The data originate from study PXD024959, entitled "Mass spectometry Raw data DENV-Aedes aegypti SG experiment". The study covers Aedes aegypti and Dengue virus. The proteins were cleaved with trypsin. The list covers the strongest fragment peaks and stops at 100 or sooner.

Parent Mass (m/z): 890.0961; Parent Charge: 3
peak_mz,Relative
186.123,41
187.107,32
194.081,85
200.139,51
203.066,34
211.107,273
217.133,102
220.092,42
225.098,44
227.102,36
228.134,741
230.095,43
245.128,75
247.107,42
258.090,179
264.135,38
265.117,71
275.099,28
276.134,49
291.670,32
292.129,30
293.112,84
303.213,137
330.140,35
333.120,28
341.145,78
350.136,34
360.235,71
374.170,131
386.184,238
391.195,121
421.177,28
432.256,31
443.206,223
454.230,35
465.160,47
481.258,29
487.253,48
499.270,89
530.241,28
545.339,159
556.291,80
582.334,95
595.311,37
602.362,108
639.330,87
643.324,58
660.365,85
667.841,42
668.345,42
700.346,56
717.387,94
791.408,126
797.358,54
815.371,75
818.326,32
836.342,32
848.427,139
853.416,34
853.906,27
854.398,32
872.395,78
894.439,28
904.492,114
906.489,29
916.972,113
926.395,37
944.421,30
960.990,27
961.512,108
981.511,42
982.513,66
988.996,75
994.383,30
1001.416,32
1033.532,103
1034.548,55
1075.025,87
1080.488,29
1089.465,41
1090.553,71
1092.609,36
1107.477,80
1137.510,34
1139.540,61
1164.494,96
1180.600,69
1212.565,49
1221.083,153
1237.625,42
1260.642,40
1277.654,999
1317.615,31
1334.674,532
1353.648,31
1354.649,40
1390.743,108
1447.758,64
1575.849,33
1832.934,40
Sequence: VQYEGDGSPC[Carbamidomethyl]KIPFEIMD[Carbamidomethyl]LEKR
Certainty: 35%
Lower-ranked matches: VQYEGDGSPC[Carbamidomethyl]K[Carbamidomethyl]IPFEIMDLEKR [20%]; VQYEGDGSPC[Carbamidomethyl]KIPFEIM[Carbamidomethyl]DLEKR [10%]; other [35%]
Neutral mass: 2667.266 Da
Fragment matches, taking the likeliest candidate: a2 at 200.139, b2-NH3 at 211.107, b2 at 228.134, y2 at 303.213, int(YEG) at 350.136, b3-NH3 at 374.170, int(PC[Carbamidomethyl]K) at 386.184, b3 at 391.195, y3 at 432.256, int(YEGD) at 465.160, y7++ at 481.258, int(IPFE) at 487.253, int(PC[Carbamidomethyl]KI) at 499.270, y4 at 545.339, y10++ at 667.841, y10++ iso1 at 668.345, y5 at 717.387, b8-H2O at 818.326, b8 at 836.342, y6 at 848.427, y14++ at 916.972, y7 at 961.512, y16++ at 988.996, y18++ at 1075.025, y8 at 1090.553, y19++ at 1139.540, y20-NH3++ at 1212.565, y20++ at 1221.083, y9 at 1237.625, y10 at 1334.674, y11 at 1447.758, y12 at 1575.849, y14 at 1832.934